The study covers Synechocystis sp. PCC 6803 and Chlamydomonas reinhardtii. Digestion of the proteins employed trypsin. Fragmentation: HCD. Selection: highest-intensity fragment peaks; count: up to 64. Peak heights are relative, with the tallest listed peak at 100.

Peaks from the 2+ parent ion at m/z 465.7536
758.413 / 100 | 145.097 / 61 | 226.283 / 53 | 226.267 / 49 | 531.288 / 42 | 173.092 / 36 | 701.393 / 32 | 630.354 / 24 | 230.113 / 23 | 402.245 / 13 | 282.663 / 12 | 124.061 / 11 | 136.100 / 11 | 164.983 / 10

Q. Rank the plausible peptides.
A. TAGAVEGVAR (prob. 99%)

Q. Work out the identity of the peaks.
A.
145.10,a2+
173.09,b2+
230.11,b3+
402.25,y4+
531.29,y5+
630.35,y6+
701.39,y7+
758.41,y8+

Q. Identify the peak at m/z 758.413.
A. The peak at m/z 758.413 comes from y8+, that is, the last 8 residues (GAVEGVAR), charge 1+.

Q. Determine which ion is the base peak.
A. What appears at m/z 758.413 is y8+, namely the last 8 residues (GAVEGVAR), charge 1+.

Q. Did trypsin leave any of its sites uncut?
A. No missed sites.

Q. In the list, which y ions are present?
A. y4, y5, y6, y7 and y8.